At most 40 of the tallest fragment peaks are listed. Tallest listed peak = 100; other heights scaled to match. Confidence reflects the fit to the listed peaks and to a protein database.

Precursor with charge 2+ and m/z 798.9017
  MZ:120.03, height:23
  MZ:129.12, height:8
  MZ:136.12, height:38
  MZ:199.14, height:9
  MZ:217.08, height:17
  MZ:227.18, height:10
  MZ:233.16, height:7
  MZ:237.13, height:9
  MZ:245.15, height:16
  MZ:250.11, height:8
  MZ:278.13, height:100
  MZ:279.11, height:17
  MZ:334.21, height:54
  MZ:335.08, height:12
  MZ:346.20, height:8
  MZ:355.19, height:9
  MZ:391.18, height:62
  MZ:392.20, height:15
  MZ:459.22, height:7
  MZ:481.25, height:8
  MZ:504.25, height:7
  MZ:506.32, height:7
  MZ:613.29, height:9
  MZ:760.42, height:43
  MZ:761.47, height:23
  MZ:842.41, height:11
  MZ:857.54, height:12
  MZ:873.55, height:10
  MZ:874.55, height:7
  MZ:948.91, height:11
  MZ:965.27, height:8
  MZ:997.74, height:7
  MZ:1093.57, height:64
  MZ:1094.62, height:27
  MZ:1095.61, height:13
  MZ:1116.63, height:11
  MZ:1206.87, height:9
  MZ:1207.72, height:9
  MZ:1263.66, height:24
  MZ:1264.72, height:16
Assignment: YNILPEKEEFPFA (99%)
Modified residues: none | Calculated monoisotopic mass: 1595.7872 Da | Bonds covered: 6 of 12 | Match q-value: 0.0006 | From protein: Alpha-2-macroglobulin (A2M, P01023) | Organism: Homo sapiens | Observed mass: 1595.789 Da | Specificity: one end was not made by the enzyme
Ion assignments: 120.03 Imm-F; 237.13 y2+; 250.11 a2+; 278.13 b2+; 334.21 y3+; 391.18 b3+; 392.20 b3+ isotope; 481.25 y4+; 504.25 b4+; 1093.57 y9+; 1094.62 y9+ isotope; 1116.63 b9+; 1263.66 b10+; 1264.72 b10+ isotope

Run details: Species of origin: Homo sapiens. The sample: material: neuron-derived exosomes from blood plasma; clinical group: Parkinson disease; extract: L1CAM immunocapture, S-trap tryptic digest. The protease here was trypsin. Note that the data were acquired on Orbitrap Fusion with HCD fragmentation. MS2 resolution: low (0.5 m/z tolerance).